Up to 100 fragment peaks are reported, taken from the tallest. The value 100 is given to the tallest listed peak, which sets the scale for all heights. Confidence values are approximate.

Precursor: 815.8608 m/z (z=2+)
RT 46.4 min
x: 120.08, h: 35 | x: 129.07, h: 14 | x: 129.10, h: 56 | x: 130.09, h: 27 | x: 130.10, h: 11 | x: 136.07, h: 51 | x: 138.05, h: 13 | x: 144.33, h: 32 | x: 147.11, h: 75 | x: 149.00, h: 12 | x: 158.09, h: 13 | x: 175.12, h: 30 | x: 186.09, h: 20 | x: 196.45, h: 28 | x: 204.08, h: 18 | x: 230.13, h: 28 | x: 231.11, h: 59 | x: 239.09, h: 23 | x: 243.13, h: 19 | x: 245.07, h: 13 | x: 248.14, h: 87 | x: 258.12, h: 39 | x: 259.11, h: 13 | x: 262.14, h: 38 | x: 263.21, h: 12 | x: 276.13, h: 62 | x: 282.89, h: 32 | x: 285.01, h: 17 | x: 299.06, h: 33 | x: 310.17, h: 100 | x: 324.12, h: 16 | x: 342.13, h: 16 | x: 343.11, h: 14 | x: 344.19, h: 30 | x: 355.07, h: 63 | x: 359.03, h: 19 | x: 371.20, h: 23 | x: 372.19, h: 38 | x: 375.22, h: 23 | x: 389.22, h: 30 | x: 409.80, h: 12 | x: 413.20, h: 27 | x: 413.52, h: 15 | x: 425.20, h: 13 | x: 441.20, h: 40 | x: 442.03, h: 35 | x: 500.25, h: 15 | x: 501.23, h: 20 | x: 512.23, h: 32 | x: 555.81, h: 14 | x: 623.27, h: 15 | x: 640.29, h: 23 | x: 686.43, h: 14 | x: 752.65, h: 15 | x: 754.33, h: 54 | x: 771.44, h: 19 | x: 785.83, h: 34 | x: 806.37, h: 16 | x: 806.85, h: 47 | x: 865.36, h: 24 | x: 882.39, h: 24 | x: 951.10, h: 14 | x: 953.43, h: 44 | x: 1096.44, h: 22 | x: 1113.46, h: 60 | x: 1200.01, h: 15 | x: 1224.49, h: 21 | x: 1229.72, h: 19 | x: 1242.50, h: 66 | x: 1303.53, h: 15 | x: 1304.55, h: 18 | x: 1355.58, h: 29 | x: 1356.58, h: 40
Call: QFIEC[+57.0215]AQNQSDYK, firm
PTMs: carbamidomethylation on C5
Elemental formula: C69H103N19O25S
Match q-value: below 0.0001
Precursor neutral mass: 1629.707 Da
Order not shown by the fragments: Q1-F2
Peak labels: y1 +K at 147.11 | y2 +Y at 310.17 | y3 +D at 425.20 | y4 +S at 512.23 | y5 +Q at 640.29 | y6 +N at 754.33 | y7 +Q at 882.39 | y8 +A at 953.43 | y9 +C[+57.0215] at 1113.46 | y10 +E at 1242.50 | y11 +I at 1355.58 | b2 +QF at 276.13 | b3 +I at 389.22 | y1-H2O at 129.10 | y1-NH3 at 130.09 | y7-NH3 at 865.36 | y9-NH3 at 1096.44 | y10-H2O at 1224.49 | b2-H2O at 258.12 | b2-NH3 at 259.11 | b3-H2O at 371.20 | b3-NH3 at 372.19 | b4-H2O at 500.25 | b4-NH3 at 501.23 | b11-H2O at 1303.53 | a2 at 248.14 | precursor-H2O^2 at 806.85 | internal IE at 243.13 | immonium F at 120.08 | immonium Y at 136.07 | y11 M+1 at 1356.58

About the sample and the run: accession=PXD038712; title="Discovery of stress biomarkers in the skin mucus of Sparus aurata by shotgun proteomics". The sample was prepared from Sparus aurata. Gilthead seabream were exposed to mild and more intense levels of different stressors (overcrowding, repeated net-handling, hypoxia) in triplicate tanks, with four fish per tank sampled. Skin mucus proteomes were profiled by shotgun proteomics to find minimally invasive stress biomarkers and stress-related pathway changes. The sample: material: skin mucus; treatment: hypoxia. Enzyme: trypsin. Recorded on Q Exactive.